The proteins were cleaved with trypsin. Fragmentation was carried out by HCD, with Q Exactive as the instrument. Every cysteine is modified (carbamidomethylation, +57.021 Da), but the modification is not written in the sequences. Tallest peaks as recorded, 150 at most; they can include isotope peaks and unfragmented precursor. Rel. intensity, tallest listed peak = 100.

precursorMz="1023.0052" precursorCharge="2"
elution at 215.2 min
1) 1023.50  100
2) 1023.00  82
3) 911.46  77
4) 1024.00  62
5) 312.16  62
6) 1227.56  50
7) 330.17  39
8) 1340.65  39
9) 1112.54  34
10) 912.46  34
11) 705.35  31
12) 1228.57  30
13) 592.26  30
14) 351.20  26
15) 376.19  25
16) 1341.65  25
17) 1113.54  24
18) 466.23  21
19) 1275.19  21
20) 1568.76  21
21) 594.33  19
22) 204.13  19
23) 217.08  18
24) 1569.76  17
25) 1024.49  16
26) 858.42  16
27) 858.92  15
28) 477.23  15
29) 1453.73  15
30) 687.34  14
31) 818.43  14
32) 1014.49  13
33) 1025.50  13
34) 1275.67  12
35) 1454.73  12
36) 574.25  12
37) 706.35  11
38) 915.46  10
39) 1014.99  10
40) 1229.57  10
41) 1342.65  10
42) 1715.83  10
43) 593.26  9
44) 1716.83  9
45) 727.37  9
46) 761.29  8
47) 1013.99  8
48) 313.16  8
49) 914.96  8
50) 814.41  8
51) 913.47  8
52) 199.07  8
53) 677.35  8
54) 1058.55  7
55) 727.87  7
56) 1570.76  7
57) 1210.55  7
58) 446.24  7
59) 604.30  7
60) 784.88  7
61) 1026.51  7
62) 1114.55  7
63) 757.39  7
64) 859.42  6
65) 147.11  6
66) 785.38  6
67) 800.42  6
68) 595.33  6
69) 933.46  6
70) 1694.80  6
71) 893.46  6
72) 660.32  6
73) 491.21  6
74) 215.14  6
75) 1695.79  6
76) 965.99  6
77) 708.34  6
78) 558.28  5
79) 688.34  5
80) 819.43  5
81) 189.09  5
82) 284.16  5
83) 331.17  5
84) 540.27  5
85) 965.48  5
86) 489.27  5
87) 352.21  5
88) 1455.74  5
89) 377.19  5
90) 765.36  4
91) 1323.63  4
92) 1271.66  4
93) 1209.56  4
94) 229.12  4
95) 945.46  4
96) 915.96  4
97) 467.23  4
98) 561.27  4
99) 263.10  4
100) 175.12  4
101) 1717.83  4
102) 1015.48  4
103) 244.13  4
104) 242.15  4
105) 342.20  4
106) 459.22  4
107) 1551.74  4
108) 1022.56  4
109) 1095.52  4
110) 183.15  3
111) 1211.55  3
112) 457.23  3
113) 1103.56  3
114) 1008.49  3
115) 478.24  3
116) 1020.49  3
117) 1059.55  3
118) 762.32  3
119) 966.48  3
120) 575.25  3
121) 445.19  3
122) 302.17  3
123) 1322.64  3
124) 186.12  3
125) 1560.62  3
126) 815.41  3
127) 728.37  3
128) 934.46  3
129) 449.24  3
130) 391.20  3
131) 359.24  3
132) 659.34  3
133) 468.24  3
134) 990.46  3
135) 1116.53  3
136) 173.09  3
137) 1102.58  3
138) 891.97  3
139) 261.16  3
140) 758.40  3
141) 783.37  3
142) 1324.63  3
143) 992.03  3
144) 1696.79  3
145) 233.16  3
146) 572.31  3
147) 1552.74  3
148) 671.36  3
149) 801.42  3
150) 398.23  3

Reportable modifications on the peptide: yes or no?
No, there is none to report.

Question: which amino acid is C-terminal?
K = lysine.

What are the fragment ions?
y1 = 147.11 | y2 = 204.13 | y3 = 351.20 | y4 = 466.23 | y5 = 594.33 | y6 = 757.39 | y7 = 814.41 | y8 = 911.46 | y10 = 1112.54 | y11 = 1227.56 | y12 = 1340.65 | y13 = 1453.73 | y13^2+ = 727.37 | y14 = 1568.76 | y14^2+ = 784.88 | y15 = 1715.83 | y15^2+ = 858.42 | y16^2+ = 914.96 | y17^2+ = 965.48 | b2 = 217.08 | b3 = 330.17 | b4 = 477.23 | b5 = 592.26 | b6 = 705.35 | b7 = 818.43 | b8 = 933.46 | b9 = 1020.49 | b15 = 1694.80 | y2-18 = 186.12 | y8-18 = 893.46 | y9-17 = 1008.49 | y10-17 = 1095.52 | y11-18 = 1209.56 | y11-17 = 1210.55 | y12-18 = 1322.64 | y12-17 = 1323.63 | y14-17 = 1551.74 | b2-18 = 199.07 | b3-18 = 312.16 | b4-18 = 459.22 | b5-18 = 574.25 | b6-18 = 687.34 | b7-18 = 800.42 | b10-18 = 1116.53 | a2 = 189.09 | a3 = 302.17 | a6 = 677.35 | precursor-18^2+ = 1013.99 | precursor-17^2+ = 1014.49 | precursor^2+ = 1023.00 | TL internal = 215.14 | DL internal = 229.12 | LF-28 internal = 233.16 | KD internal = 244.13 | LF internal = 261.16 | FD internal = 263.10 | DLL internal = 342.20 | LFD internal = 376.19 | KDF internal = 391.20 | PGYK internal = 446.24 | DLLD internal = 457.23 | LFDL internal = 489.27 | PGYKD internal = 561.27 | PGYKDF internal = 708.34 | b3-18 iso1 = 313.16 | b3 iso1 = 331.17 | y3 iso1 = 352.21 | LFD internal iso1 = 377.19 | y4 iso1 = 467.23 | b4 iso1 = 478.24 | b5-18 iso1 = 575.25 | b5 iso1 = 593.26 | y5 iso1 = 595.33 | b6-18 iso1 = 688.34 | b6 iso1 = 706.35 | y13^2+ iso1 = 727.87 | y13^2+ iso2 = 728.37 | y6 iso1 = 758.40 | y14^2+ iso1 = 785.38 | b7-18 iso1 = 801.42 | y7 iso1 = 815.41 | b7 iso1 = 819.43 | y15^2+ iso1 = 858.92 | y15^2+ iso2 = 859.42 | y8 iso1 = 912.46 | y8 iso2 = 913.47 | y16^2+ iso1 = 915.46 | y16^2+ iso2 = 915.96 | b8 iso1 = 934.46 | y17^2+ iso1 = 965.99 | y17^2+ iso2 = 966.48 | precursor-17^2+ iso1 = 1014.99 | precursor^2+ iso1 = 1023.50 | precursor^2+ iso2 = 1024.00 | precursor^2+ iso3 = 1024.49 | y10 iso1 = 1113.54 | y10 iso2 = 1114.55 | y11-17 iso1 = 1211.55 | y11 iso1 = 1228.57 | y11 iso2 = 1229.57 | y12-17 iso1 = 1324.63 | y12 iso1 = 1341.65 | y12 iso2 = 1342.65 | y13 iso1 = 1454.73 | y13 iso2 = 1455.74 | y14-17 iso1 = 1552.74 | y14 iso1 = 1569.76 | y14 iso2 = 1570.76 | b15 iso1 = 1695.79 | b15 iso2 = 1696.79 | y15 iso1 = 1716.83 | y15 iso2 = 1717.83

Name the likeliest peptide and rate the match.
DTLFDLLDSNPGYKDFGK (good, 90%)

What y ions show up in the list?
y1, y2, y3, y4, y5, y6, y7, y8, y10, y11, y12, y13, y14, y15, y16 and y17.